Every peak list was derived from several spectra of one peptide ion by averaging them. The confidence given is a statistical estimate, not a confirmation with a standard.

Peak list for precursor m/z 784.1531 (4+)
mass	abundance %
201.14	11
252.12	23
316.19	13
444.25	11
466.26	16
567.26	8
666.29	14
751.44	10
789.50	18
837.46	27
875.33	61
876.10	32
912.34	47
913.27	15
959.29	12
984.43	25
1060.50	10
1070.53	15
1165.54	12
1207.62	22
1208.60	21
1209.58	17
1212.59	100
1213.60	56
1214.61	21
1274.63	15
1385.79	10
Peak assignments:
- y9, 837.46
- y10 +F, 984.43
- y12 +PM, 1212.59
- y26^3, 875.33
- b11^2, 567.26
- y2-17, 201.14
- y7-17, 666.29
- y21-18^2, 1060.50
- b3-18, 252.12
- b14-17, 1385.79
- b25-18^2, 1274.63
- b15^2 or y15-18^2, 751.44
- y12+i, 1213.60
What it could be:
  N[Deamidated]GPLQAMLVAHDGPVLGLHPMFGPDSGSL[Label:13C(6)]AK (0.60)

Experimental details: Species sampled: Escherichia coli. Ion dissociation was performed by HCD. The fragment scans are low resolution (about ±0.5 m/z).